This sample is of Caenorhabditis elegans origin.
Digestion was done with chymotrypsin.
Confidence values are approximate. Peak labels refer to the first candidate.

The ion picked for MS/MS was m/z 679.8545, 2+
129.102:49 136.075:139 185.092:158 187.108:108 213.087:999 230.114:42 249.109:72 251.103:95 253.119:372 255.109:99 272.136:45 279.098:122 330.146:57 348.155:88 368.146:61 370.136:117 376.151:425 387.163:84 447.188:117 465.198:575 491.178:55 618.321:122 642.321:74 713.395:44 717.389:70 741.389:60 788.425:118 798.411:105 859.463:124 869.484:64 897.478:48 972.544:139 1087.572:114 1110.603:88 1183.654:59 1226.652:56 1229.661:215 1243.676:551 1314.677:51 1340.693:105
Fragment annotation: 249.109 y2 | 618.321 y6 | 717.389 y7 | 788.425 y8 | 859.463 y9 | 972.544 y10 | 1087.572 y11 | 1243.676 y12 | 272.136 b2 | 387.163 b3 | 642.321 b6 | 741.389 b7 | 798.411 b8 | 897.478 b9 | 1110.603 b11 | 1226.652 y12-17 | 255.109 b2-17 | 370.136 b3-17 | 713.395 a7 | 869.484 a9
Assignment: DRDLAAVGVGRTE
Match confidence: very high, 99%
Other contenders: none
Mods: none | Monoisotopic mass: 1357.6950 Da | Precursor mass error: -0.4 ppm | Protein: Cytochrome b-c1 complex subunit 1, mitochondrial (ucr-1, P98080) | Precursor neutral mass: 1357.694 Da | Cleavage: one end was not made by the enzyme | Residues the ladder does not order: G10-R11, T12-E13